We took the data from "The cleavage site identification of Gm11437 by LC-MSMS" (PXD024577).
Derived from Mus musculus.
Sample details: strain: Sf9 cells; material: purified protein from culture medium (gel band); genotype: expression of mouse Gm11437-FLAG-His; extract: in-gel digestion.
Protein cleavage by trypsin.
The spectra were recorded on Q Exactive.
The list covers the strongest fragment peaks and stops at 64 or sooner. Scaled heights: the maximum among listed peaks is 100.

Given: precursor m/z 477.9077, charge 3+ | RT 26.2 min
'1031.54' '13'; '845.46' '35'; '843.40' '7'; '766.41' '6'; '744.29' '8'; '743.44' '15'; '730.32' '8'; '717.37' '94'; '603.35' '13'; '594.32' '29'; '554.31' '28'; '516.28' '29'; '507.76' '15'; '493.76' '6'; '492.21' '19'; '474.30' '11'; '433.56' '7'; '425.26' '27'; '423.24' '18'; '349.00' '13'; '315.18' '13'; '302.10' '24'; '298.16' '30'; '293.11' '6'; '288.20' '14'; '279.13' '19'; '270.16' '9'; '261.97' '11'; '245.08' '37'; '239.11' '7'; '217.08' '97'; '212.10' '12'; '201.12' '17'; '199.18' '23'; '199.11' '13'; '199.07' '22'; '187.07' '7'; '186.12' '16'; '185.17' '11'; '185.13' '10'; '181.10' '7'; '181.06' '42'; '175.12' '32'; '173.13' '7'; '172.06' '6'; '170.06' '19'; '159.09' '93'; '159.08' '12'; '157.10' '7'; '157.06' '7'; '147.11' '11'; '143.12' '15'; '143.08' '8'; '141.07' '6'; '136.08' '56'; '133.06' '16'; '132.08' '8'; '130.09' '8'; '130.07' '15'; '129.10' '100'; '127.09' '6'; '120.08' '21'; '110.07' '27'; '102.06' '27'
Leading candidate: DEGVWKYEHLR
ID confidence: 99%
Calculated monoisotopic mass: 1430.6943 Da; Precursor mass error: +4.9 ppm; Share of listed intensity explained: 62%; Bond coverage: 9 of 10; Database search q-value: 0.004; Specificity: one end was not made by the enzyme; Stretches of unproven order: D1-E2
Labelled peaks: {"Imm-E": 102.06, "Imm-H": 110.07, "int(GV-CO)": 129.10, "Imm-Y": 136.08, "int(GV)": 157.10, "int(EG-CO)": 159.08, "Imm-W": 159.09, "y1": 175.12, "int(EG)": 187.07, "a2": 217.08, "b2": 245.08, "y2": 288.20, "int(YE)": 293.11, "b3": 302.10, "int(WK)": 315.18, "y6++": 423.24, "y3": 425.26, "y7-NH3++": 507.76, "y7++": 516.28, "y4": 554.31, "y9++": 594.32, "y5": 717.37, "y6": 845.46, "y7": 1031.54}